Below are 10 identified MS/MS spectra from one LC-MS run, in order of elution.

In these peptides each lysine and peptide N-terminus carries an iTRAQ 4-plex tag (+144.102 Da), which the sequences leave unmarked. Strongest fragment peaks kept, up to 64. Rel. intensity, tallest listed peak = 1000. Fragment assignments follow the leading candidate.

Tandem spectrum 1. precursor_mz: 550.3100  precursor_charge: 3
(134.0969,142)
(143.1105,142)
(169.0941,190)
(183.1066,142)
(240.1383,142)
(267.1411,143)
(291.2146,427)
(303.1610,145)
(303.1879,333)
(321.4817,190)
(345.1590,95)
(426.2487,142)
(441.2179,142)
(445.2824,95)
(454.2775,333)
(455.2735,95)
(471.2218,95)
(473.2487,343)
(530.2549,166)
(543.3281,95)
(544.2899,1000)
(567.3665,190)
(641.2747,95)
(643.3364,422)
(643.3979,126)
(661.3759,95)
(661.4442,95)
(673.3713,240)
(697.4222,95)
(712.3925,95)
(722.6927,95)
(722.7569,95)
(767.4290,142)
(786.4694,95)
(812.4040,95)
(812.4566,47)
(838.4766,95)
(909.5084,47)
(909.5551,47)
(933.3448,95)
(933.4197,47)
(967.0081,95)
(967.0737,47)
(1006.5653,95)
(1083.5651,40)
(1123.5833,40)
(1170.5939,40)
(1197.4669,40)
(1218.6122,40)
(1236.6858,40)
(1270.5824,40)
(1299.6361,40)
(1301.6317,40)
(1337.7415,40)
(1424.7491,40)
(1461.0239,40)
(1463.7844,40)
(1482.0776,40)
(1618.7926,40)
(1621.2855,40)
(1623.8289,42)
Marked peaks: y1 +K at 291.2146; y2 +Y at 454.2775; y3 +L at 567.3665; y5 +AE at 767.4290; y6 +A at 838.4766; y7 +A at 909.5084; y7 2+ at 455.2735; y8 +P at 1006.5653; b3 +EAQ at 473.2487; b4 +A at 544.2899; b5 +V at 643.3364; internal-PA at 169.0941; internal-PAA at 240.1383
Match: EAQAVPAAAELYK
How sure: almost certain
Order not fixed by the main ion series: E1-Q3, A9-E10

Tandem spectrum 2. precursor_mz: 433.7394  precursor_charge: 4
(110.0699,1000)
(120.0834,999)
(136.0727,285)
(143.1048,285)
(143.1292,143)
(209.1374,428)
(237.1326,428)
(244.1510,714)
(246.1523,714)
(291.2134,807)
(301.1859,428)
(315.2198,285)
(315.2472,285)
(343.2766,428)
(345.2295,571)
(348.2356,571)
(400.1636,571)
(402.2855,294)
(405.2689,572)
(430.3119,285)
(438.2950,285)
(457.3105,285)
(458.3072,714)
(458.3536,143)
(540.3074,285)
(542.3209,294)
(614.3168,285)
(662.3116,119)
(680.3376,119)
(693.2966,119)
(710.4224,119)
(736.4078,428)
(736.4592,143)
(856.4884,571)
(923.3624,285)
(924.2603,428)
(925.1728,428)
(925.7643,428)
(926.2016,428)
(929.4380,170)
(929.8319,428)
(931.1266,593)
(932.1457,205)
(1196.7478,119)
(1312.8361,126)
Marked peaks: y1 +K at 291.2134; y2 +G at 348.2356; y3 +G at 405.2689; y4 +H at 542.3209; b1 +T at 246.1523; b2 +V at 345.2295; b3 +L at 458.3072; b5 +YD at 736.4078; a3 at 430.3119; internal-DFH at 400.1636; imm(H) at 110.0699; imm(F) at 120.0834
Match: TVLYDFHVAHGGK
How sure: almost certain
Order not fixed by the main ion series: Y4-D5, F6-A9

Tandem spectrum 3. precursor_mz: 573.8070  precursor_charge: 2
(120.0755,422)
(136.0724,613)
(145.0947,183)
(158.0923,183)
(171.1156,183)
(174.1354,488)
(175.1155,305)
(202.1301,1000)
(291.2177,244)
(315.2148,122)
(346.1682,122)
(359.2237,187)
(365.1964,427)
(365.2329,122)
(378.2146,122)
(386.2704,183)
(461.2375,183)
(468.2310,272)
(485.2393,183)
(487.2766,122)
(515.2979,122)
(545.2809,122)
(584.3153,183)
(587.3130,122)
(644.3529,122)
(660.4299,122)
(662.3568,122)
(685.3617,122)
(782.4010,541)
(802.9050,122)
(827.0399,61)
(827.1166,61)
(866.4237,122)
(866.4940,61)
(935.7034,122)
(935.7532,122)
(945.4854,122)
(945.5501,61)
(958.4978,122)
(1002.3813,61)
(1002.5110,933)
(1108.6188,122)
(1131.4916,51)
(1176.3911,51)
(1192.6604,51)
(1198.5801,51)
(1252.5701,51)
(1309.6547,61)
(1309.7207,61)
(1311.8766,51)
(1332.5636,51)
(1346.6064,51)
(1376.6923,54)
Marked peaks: y1 +R at 175.1155; y3 +YF at 485.2393; y4 +V at 584.3153; y5 +T at 685.3617; y6 +P at 782.4010; y7 +Y at 945.4854; b1 +G at 202.1301; b2 +Y at 365.1964; b5 +PTV at 662.3568; y1-NH3 at 158.0923; y3-NH3 at 468.2310; b4-H2O at 545.2809; b5-H2O at 644.3529; a1 at 174.1354; internal-YPTV at 461.2375; imm(Y) at 136.0724
Match: GYPTVYFR
How sure: almost certain
Order not fixed by the main ion series: Y6-F7

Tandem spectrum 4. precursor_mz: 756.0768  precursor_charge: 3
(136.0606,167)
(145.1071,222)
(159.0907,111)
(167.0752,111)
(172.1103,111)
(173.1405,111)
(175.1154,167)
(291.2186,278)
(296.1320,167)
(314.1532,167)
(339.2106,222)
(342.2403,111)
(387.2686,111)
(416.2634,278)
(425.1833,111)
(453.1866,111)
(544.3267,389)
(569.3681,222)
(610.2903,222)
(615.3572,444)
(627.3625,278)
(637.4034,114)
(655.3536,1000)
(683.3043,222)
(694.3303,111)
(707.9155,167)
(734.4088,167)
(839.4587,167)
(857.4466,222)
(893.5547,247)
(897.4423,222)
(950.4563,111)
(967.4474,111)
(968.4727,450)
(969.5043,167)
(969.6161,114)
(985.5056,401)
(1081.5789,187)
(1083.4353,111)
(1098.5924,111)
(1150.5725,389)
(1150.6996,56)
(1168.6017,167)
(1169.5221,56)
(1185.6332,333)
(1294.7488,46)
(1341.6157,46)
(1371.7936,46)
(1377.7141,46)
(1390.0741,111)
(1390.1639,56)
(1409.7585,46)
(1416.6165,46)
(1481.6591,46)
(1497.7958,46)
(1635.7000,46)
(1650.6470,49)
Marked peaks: y1 +R at 175.1154; y4 +GLA at 416.2634; y5 +Q at 544.3267; y6 +A at 615.3572; y8 +QN at 857.4466; y9 +Q at 985.5056; y10 +I at 1098.5924; y11 +S at 1185.6332; b5 at 655.3536; b7 +PS at 839.4587; b8 +E at 968.4727; b9 +L at 1081.5789; b10 +S at 1168.6017; b12 +IQ at 1409.7585; y14-NH3 at 1497.7958; b6-H2O at 734.4088; b8-H2O at 950.4563; b10-H2O at 1150.5725; a5 at 627.3625; tag ion at 145.1071
Match: IGPNEPSELSIQQNAQGLAR
How sure: highly likely
Order not fixed by the main ion series: I1-E5, P6-S7, Q13-N14, G17-A19

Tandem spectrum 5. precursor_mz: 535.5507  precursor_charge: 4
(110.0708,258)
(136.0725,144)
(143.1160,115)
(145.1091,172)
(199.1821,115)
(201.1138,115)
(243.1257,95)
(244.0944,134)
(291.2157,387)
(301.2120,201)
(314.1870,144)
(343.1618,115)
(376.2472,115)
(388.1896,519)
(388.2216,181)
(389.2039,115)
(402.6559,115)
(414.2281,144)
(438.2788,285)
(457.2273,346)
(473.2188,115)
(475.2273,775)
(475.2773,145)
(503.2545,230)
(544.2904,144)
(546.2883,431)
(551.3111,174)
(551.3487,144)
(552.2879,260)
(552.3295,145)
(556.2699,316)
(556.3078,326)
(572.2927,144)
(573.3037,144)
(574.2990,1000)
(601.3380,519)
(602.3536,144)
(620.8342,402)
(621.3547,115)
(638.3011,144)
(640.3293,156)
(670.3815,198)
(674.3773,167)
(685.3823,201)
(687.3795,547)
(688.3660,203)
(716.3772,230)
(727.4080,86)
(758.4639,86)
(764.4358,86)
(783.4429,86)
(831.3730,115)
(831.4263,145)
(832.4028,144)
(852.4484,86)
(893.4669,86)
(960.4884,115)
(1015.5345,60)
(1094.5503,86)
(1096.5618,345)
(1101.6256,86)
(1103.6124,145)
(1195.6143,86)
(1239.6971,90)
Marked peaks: y1 +K at 291.2157; y2 +F at 438.2788; y3 +Y at 601.3380; y4 +D at 716.3772; y5 +D at 831.4263; y6 +K at 1103.6124; y6 2+ at 552.2879; y7 2+ +H at 620.8342; y7 3+ at 414.2281; y8 2+ +V at 670.3815; y10 2+ +LL at 783.4429; b3 +GAD at 388.1896; b4 +S at 475.2273; b5 +V at 574.2990; b6 +L at 687.3795; b11 3+ at 475.2773; b4-H2O at 457.2273; b5-H2O at 556.2699; internal-KDD at 503.2545; imm(H) at 110.0708; tag ion at 145.1091
Match: GADSVLLVHKDDYFK
How sure: almost certain
Order not fixed by the main ion series: G1-D3

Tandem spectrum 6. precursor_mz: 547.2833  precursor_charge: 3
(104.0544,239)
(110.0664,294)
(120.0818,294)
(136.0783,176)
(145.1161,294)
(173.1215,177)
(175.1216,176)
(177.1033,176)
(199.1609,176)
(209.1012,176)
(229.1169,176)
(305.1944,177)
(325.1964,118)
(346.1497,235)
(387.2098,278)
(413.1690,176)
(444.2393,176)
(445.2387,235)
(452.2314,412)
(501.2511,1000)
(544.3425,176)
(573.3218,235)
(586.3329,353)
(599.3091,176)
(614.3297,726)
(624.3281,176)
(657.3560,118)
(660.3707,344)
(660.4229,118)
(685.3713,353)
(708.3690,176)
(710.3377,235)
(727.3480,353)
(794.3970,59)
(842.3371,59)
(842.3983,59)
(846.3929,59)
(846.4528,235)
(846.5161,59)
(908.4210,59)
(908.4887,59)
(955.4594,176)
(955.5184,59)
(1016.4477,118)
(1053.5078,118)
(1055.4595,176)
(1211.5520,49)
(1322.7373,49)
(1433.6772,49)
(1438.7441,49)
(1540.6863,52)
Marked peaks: y1 +R at 175.1216; y4 +GYG at 452.2314; y5 +F at 599.3091; y6 +Q at 727.3480; y7 +D at 842.3983; y8 +L at 955.4594; y15 at 1438.7441; b4 at 387.2098; b5 +G at 444.2393; b6 +G at 501.2511; b7 +L at 614.3297; b8 +A at 685.3713; y6-NH3 at 710.3377; y7-NH3 2+ at 413.1690; internal-LD at 229.1169; imm(F) at 120.0818; imm(Y) at 136.0783
Match: GAGGGGLALDQFGYGR
How sure: almost certain
Order not fixed by the main ion series: A2-G4, G13-G15

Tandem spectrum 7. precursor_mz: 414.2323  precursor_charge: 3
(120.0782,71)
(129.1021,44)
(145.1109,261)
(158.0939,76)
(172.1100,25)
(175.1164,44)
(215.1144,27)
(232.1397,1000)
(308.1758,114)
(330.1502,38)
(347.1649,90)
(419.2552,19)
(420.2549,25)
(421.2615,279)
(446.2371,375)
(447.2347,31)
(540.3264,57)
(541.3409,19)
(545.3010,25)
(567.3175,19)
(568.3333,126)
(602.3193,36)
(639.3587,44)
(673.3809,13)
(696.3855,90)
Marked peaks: y1 +R at 175.1164; y2 +G at 232.1397; y3 +D at 347.1649; y4 +V at 446.2371; y5 +V at 545.3010; y6 +G at 602.3193; y7 +A at 673.3809; b1 +Y at 308.1758; b2 +L at 421.2615; b3 +F at 568.3333; b4 +A at 639.3587; b5 +G at 696.3855; y1-NH3 at 158.0939; y2-NH3 at 215.1144; y3-NH3 at 330.1502; a3 at 540.3264; imm(F) at 120.0782; tag ion at 145.1109; y4 isotope at 447.2347
Match: YLFAGVVDGR
How sure: almost certain
Order not fixed by the main ion series: none

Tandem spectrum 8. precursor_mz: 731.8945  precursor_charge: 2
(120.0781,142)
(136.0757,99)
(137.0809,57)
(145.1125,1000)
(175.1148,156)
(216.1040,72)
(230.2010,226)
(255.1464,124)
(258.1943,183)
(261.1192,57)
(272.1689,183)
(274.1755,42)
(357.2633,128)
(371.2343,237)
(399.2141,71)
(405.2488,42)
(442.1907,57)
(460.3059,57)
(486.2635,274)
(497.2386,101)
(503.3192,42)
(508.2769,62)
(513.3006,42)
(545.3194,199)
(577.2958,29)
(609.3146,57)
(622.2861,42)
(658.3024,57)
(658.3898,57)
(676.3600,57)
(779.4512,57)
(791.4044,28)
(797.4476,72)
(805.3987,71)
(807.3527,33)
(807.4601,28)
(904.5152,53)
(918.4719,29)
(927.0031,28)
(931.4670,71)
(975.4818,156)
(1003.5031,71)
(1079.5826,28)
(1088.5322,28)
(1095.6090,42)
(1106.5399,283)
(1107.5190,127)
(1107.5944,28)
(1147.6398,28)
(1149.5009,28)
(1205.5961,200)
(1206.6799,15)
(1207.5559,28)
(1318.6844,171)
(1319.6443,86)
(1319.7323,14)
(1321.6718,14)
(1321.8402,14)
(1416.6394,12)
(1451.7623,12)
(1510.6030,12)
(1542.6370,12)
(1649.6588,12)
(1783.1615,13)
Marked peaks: y1 +R at 175.1148; y2 +P at 272.1689; y3 +V at 371.2343; y4 +D at 486.2635; y6 +GD at 658.3024; y7 +F at 805.3987; y8 +L at 918.4719; y9 +G at 975.4818; y10 +M at 1106.5399; y11 +V at 1205.5961; b1 +I at 258.1943; b2 +V at 357.2633; b4 +MG at 545.3194; b5 +L at 658.3898; y2-NH3 at 255.1464; y10-H2O at 1088.5322; a1 at 230.2010; a3 at 460.3059; imm(F) at 120.0781
Match: IVMGLFGDDVPR
How sure: almost certain
Order not fixed by the main ion series: G7-D8

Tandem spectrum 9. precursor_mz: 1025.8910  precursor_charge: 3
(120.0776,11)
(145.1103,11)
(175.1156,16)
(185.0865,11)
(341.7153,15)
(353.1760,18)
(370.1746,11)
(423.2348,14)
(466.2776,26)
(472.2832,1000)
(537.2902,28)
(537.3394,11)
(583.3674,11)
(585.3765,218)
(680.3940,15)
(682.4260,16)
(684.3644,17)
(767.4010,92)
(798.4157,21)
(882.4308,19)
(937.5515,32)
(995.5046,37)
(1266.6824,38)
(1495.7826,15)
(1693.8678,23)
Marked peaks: y1 +R at 175.1156; y3 +FT at 423.2348; y6 +GTV at 680.3940; y7 +S at 767.4010; y8 +D at 882.4308; y9 +I at 995.5046; y12 +GTI at 1266.6824; y15 +TGA at 1495.7826; y17 +PT at 1693.8678; b3 +IVD at 472.2832; b4 +I at 585.3765; b5 +P at 682.4260; b8 +PSA at 937.5515; internal-PPSA at 353.1760; tag ion at 145.1103
Match: IVDIPPSALAFNPTTGAGTIIDSGTVFTR
How sure: highly likely
Order not fixed by the main ion series: I1-D3, P6-A8, L9-N12, P13-T14, T15-A17, G18-I20, G24-V26, F27-T28

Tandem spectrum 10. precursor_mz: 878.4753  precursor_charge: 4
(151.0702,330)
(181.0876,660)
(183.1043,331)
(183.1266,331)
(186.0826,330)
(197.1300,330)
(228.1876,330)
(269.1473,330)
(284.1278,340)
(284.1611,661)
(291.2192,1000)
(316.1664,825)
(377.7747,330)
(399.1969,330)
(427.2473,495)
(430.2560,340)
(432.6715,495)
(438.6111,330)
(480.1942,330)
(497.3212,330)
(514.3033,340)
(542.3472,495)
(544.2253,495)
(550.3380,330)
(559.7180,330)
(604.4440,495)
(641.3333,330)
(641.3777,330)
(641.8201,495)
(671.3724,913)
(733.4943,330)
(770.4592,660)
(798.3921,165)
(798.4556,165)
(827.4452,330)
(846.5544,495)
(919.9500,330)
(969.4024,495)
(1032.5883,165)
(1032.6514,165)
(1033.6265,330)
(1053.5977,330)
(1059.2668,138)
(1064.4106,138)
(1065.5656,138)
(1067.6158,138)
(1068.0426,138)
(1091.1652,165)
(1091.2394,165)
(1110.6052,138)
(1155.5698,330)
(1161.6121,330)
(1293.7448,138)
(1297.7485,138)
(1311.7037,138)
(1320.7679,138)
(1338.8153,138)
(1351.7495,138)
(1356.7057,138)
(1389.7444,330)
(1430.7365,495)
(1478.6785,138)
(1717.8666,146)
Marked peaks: y1 +K at 291.2192; y6 at 846.5544; y8 +GE at 1032.5883; y9 +E at 1161.6121; b2 +GN at 316.1664; b4 +IL at 542.3472; b5 +E at 671.3724; b6 +V at 770.4592; b7 +G at 827.4452; b9 +PE at 1053.5977; internal-GPE at 284.1278; internal-SPV at 284.1611
Match: GNILEVGPENASQVSLSSPVLNEGELESLLK
How sure: highly likely
Order not fixed by the main ion series: G1-N2, P8-E9, N10-N22, G24-E25, L26-L30

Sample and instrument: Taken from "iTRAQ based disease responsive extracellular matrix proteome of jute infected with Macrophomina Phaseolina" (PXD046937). The sample comes from Corchorus olitorius. The study asks how the extracellular matrix (cell wall) proteome of jute seedlings changes over time after infection with the stem rot fungus Macrophomina phaseolina. An uninfected control and samples taken at 24, 48 and 96 hours post infection were labelled with iTRAQ 4-plex, pooled, split by SCX into eight fractions and analysed by LC-MS/MS, with four biological replicates described. The sample: run type: fraction series; material: seedling extracellular matrix; extract: CaCl2-extracted cell wall proteins; itraq mix: uninfected control (114), Macrophomina phaseolina infected 24 h (115), 48 h (116), 96 h (117); fraction: SCX fraction 6. The digest was prepared with trypsin. The mass spectrometer used for acquisition was TripleTOF 6600.